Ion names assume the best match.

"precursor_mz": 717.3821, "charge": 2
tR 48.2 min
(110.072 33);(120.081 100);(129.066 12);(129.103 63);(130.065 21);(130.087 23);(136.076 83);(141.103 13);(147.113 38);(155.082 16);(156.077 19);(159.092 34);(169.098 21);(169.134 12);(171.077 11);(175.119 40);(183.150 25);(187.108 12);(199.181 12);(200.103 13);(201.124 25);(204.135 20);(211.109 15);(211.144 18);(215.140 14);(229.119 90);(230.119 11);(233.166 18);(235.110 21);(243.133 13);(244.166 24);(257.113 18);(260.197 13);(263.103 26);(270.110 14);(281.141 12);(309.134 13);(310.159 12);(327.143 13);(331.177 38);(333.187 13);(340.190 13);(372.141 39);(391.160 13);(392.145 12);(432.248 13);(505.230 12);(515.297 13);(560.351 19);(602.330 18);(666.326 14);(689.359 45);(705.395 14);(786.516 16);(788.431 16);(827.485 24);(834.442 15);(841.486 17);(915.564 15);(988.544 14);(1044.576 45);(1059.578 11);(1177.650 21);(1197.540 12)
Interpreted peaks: 147.11 y1 +K, 204.14 y2 +G, 432.25 y4 +VE, 560.35 y5 +K, 786.52 y7 +LI, 915.56 y8 +E, 1177.65 y10 +DF, 257.11 b2 +(+42.01)-DV, 372.14 b3 +D, 129.10 y1-H2O, 130.09 y1-NH3, 187.11 y2-NH3, 229.12 a2, 392.15 DFE internal, 505.23 DFEL internal, 120.08 imm F
Top hit: (+42.01)-DVDFELIKVEGK (75%); or other (25%)
Precursor neutral mass: 1432.750 Da

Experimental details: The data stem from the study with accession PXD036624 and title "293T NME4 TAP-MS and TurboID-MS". Organism: Homo sapiens. Experimental condition: strain: HEK293T; material: cells; treatment: bait: NME4. Protease for the digest: trypsin. Fragment spectra were generated by HCD and measured on Q Exactive HF.